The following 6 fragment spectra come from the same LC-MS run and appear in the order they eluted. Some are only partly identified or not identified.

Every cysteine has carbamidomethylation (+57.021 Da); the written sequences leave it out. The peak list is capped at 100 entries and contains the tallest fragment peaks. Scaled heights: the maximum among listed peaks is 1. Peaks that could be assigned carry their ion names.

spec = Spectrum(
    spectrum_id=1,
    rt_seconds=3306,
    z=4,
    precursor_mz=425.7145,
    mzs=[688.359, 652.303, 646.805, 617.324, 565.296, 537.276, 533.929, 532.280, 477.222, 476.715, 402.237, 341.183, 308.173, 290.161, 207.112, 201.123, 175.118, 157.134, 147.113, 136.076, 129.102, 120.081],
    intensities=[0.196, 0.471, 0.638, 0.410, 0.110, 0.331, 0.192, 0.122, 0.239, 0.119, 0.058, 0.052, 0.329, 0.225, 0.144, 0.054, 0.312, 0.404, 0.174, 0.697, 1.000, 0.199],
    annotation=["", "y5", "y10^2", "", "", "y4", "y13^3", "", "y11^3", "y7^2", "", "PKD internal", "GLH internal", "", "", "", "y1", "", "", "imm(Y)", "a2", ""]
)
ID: VGLHPKDYHDAYQR with an M+1 precursor, confident, 99%

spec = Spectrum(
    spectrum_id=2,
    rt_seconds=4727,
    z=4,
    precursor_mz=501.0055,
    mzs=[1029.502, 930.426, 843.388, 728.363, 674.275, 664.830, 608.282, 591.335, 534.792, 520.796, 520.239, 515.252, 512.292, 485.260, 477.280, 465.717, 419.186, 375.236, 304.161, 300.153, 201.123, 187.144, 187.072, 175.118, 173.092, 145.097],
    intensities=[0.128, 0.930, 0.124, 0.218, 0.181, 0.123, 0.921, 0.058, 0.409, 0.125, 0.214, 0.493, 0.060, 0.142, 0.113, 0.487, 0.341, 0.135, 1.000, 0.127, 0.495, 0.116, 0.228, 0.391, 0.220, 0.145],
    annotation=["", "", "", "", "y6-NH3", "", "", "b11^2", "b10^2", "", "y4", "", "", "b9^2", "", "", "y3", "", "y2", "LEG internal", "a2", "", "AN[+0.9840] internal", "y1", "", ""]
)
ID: DLKAN[+0.9840]GNRVVLEGNTDER, leaning, 75%; or DLKANGN[+0.9840]RVVLEGNTDER, doubtful, 15%
Positional isomers that this scan does not fully resolve.

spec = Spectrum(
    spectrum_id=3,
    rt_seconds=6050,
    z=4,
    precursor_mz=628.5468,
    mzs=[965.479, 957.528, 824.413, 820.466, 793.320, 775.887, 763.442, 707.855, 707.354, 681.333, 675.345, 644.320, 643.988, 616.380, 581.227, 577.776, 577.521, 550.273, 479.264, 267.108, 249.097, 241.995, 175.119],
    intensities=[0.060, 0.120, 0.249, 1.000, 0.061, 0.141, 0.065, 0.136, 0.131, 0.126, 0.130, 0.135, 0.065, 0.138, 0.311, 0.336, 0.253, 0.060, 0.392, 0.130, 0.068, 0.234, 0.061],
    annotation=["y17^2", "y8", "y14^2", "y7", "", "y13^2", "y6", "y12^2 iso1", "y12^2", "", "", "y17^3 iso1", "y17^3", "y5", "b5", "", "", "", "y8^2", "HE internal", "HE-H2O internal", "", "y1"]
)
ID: ADQHEPNAPHGDHFHGFTVQLR with an M+1 precursor, fairly confident, 85%

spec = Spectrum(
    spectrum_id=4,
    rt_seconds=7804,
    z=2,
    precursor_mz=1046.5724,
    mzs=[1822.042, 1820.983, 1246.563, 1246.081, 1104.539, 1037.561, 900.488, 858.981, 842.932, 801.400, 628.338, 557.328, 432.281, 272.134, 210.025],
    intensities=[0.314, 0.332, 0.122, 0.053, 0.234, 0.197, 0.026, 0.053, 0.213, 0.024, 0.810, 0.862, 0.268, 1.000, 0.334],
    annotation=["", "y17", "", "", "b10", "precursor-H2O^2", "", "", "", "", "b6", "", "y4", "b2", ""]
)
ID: RN[+0.9840]GTVVPYTDDKITVAITK, tentative, 60%

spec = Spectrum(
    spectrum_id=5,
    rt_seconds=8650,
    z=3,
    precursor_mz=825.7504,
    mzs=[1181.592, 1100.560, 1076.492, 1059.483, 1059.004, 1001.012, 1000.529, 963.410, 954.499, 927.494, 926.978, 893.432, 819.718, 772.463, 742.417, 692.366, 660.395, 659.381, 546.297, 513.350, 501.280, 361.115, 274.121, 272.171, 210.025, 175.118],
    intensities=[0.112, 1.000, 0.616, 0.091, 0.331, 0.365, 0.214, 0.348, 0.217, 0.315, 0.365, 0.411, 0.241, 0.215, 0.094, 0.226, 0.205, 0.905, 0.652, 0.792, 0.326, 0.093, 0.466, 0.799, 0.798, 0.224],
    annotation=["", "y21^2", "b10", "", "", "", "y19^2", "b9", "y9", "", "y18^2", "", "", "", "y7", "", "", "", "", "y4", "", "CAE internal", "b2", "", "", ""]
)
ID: ICAEFGADVIKVESPDGGDPLRK with an M+2 precursor, tentative, 60%; or ICAEFGAEVVKVESPDGGDPLRK with an M+2 precursor, doubtful, 30%
Different peptides fit this precursor.

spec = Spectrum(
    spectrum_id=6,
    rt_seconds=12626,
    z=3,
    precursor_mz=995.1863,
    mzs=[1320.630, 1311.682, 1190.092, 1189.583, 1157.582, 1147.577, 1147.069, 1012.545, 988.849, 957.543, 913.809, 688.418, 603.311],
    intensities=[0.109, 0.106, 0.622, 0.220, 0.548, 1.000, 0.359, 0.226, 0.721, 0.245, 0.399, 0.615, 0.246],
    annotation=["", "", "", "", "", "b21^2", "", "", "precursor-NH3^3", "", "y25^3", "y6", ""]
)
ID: IEGEERNELREALN[+0.9840]GLTVPGDMGLIVR with an M+2 precursor, tentative, 40%; or IEGEERN[+0.9840]ELREALNGLTVPGDMGLIVR with an M+2 precursor, doubtful, 10%; or IEGEERNELREALNGLTVPGDMGLIVR with an M+3 precursor, doubtful, 10%
The extra dalton could be deamidation or an isotope peak.

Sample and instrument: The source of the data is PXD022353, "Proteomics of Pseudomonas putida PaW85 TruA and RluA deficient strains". The sample derives from Pseudomonas putida KT2440. The study asks how loss of the tRNA pseudouridine synthases TruA or RluA changes the proteome of Pseudomonas putida, in relation to an elevated mutation frequency. Wild-type, truA deletion and rluA deletion strains were grown in three independent cultures each to mid-log phase and compared by label-free whole-cell proteomics. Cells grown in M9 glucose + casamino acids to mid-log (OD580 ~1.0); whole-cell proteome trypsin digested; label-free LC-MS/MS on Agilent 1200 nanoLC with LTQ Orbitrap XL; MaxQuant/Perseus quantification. Conditions of this sample: strain: PaW85 (KT2440 isogenic); material: whole cells; genotype: rluA deletion; medium: M9 glucose + casamino acids; time: mid-log phase. Protein cleavage by trypsin. Recorded on LTQ Orbitrap XL.